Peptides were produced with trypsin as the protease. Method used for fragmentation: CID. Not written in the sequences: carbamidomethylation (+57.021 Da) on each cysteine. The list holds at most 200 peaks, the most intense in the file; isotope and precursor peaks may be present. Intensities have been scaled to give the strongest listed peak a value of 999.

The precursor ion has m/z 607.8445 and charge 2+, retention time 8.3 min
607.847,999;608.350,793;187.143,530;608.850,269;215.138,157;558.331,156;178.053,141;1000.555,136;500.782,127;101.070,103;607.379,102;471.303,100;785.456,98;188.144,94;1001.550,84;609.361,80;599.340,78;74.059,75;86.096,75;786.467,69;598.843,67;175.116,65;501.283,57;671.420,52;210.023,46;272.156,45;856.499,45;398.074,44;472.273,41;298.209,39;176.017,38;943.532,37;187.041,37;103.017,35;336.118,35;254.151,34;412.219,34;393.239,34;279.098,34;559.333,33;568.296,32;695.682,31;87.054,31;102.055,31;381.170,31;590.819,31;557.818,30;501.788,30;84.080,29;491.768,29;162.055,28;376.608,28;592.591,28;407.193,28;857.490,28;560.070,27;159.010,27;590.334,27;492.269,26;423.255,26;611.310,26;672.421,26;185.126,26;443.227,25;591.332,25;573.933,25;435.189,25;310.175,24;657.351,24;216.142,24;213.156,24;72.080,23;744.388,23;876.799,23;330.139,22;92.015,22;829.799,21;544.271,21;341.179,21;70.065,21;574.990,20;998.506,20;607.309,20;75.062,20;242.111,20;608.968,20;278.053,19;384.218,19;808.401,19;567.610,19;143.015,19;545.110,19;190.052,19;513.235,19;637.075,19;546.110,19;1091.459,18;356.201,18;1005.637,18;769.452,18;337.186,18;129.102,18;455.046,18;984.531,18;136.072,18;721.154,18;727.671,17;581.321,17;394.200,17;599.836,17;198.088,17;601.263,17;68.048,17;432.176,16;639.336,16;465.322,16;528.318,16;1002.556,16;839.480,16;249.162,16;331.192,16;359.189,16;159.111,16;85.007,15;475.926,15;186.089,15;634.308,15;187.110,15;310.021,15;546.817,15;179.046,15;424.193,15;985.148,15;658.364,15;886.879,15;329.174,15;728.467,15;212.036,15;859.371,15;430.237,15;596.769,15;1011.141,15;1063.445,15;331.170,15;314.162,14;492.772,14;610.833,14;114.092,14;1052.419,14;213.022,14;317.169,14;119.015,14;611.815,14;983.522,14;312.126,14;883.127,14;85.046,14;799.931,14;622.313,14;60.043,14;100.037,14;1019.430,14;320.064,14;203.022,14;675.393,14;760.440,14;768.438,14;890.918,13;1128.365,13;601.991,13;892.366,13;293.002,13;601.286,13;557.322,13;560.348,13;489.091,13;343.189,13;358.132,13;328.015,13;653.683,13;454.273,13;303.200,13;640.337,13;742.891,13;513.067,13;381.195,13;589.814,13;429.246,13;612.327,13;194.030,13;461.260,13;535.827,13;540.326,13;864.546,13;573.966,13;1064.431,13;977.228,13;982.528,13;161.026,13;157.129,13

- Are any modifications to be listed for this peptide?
  Nope.

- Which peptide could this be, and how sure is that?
  TLGSANLSPAKR, 99%

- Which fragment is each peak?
  70.065 -> P immonium, 74.059 -> a1+, 84.080 -> K-NH3 immonium, 86.096 -> L/I immonium, 87.054 -> N immonium, 175.116 -> y1+, 187.143 -> a2+, 188.144 -> a2+ isotope, 215.138 -> b2+, 216.142 -> b2+ isotope, 254.151 -> b3-H2O+, 272.156 -> b3+, 330.139 -> internal GSAN, 341.179 -> b4-H2O+, 359.189 -> b4+, 393.239 -> y7++, 412.219 -> b5-H2O+, 430.237 -> b5+, 454.273 -> y4-NH3+, 471.303 -> y4+, 472.273 -> y9++, 491.768 -> y10-H2O++, 492.269 -> y10-H2O++ isotope, 492.772 -> y10-H2O++ 2nd isotope, 500.782 -> y10++, 501.283 -> y10++ isotope, 501.788 -> y10++ 2nd isotope, 540.326 -> y5-H2O+, 544.271 -> b6+, 557.322 -> y11++, 558.331 -> y5+, 559.333 -> y5+ isotope, 598.843 -> parent-H2O++, 599.340 -> parent-NH3++, 607.847 -> parent++, 608.350 -> parent++ isotope, 608.850 -> parent++ 2nd isotope, 639.336 -> b7-H2O+, 640.337 -> b7-H2O+ isotope, 657.351 -> b7+, 671.420 -> y6+, 672.421 -> y6+ isotope, 744.388 -> b8+, 768.438 -> y7-NH3+, 785.456 -> y7+, 786.467 -> y7+ isotope, 839.480 -> y8-NH3+, 856.499 -> y8+, 943.532 -> y9+, 982.528 -> y10-H2O+, 983.522 -> y10-NH3+, 1000.555 -> y10+, 1001.550 -> y10+ isotope, 1002.556 -> y10+ 2nd isotope

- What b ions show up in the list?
  b2, b3, b4, b5, b6, b7 and b8.